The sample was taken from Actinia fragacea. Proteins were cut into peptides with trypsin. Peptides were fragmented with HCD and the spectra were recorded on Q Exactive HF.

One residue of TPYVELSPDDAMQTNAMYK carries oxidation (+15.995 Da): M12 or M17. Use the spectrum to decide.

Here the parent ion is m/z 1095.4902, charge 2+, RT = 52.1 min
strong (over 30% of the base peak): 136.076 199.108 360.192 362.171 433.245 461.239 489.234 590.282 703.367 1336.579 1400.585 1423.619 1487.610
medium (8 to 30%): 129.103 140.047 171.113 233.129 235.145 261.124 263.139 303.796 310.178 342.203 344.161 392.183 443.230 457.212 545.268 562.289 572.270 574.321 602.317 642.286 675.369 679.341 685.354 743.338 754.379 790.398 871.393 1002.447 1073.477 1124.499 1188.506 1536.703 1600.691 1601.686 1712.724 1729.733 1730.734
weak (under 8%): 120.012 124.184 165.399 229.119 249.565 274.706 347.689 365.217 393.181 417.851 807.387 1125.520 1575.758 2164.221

A modification at M17 accounts for y5 at 642.286, y6 at 743.338 and y7 at 871.393, whereas one at M12 does not. The modification resides on M17; written in full, TPYVELSPDDAMQTNAM(+15.99)YK.

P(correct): 0.99
Peak assignments:
129.10: y1-H2O
136.08: imm(Y)
171.11: a2
199.11: b2
229.12: internal VE
233.13: internal PY-CO
235.15: internal YV-CO
261.12: internal PY
263.14: internal YV
310.18: y2
342.20: internal VEL
344.16: b3-H2O
360.19: internal PYV
362.17: b3
392.18: internal YVE
433.25: a4
443.23: b4-H2O
457.21: y3
461.24: b4
489.23: internal PYVE
562.29: a5
572.27: b5-H2O
590.28: b5
602.32: internal PYVEL
642.29: y5
675.37: a6
679.34: y6-CH4SO
685.35: b6-H2O
703.37: b6
743.34: y6
790.40: b7
871.39: y7
1002.45: y8
1073.48: y9
1124.50: y10-CH4SO
1188.51: y10
1336.58: y12-CH4SO
1400.59: y12
1423.62: y13-CH4SO
1487.61: y13
1536.70: y14-CH4SO
1600.69: y14
1601.69: y14 M+1
1712.72: y15-NH3
1729.73: y15
1730.73: y15 M+1